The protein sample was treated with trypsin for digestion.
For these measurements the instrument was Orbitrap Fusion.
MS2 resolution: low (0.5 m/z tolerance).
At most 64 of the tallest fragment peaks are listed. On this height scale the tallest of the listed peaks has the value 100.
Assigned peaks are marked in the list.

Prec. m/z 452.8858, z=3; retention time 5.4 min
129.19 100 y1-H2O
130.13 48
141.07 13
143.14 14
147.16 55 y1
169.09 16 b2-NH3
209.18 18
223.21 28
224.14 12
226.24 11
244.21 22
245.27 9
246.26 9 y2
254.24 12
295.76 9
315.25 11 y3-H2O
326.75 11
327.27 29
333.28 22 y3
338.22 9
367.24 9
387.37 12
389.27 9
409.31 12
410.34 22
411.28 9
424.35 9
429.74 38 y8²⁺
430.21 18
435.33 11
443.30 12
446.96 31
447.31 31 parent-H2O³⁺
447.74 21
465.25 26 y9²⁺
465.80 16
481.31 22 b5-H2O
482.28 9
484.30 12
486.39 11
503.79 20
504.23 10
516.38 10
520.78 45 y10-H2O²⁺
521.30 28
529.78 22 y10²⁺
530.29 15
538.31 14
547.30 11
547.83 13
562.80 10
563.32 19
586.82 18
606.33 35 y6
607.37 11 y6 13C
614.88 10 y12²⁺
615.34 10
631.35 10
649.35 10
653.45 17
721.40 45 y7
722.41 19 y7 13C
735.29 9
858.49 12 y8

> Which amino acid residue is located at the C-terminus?
K, lysine.

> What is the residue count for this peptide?
It has 13 residues.

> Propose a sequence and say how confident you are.
QGLEAHDGTDSVK, 99%

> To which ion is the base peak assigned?
m/z 129.19 is assigned as y1-H2O, that is, the last residue (K), charge 1+ after loss of water.